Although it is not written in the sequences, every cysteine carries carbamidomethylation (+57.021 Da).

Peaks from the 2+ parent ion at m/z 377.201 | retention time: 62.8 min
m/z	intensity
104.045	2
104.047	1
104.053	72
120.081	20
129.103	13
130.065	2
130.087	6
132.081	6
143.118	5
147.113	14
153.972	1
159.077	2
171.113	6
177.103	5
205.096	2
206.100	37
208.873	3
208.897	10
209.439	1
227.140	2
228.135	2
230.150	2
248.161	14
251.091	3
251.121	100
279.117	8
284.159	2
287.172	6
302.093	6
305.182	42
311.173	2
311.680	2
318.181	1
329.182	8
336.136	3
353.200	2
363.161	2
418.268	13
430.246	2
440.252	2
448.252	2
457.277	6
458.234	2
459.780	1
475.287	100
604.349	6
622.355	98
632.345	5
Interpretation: MFGIGTK
Confidence in the match: medium
Runners-up: MFGLGTK (very low)
Mass alone cannot separate the I and L versions.
Fragment ions (best match):
104.053,M immonium
120.081,F immonium
129.103,y1-H2O
130.087,y1-NH3
143.118,internal-GI-CO
147.113,y1
159.077,internal-GT
171.113,internal-GI
177.103,internal-FG-CO
205.096,internal-FG
228.135,internal-GIG
230.150,y2-H2O
248.161,y2
251.121,a2
279.117,b2
287.172,y3-H2O
305.182,y3
311.680,y6++
318.181,internal-FGI
329.182,internal-GIGT
336.136,b3
418.268,y4
457.277,y5-H2O
475.287,y5
604.349,y6-H2O
622.355,y6

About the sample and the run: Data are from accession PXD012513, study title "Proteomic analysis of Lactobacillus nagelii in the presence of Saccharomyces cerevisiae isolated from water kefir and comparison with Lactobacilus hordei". Experimental condition: organism: Liquorilactobacillus hordei; strain: TMW 1.1822; material: whole culture cells; treatment: none (single culture); time: 10 hour; medium: water kefir medium. Cleaved with trypsin. Instrument and fragmentation method: Q Exactive HF, HCD.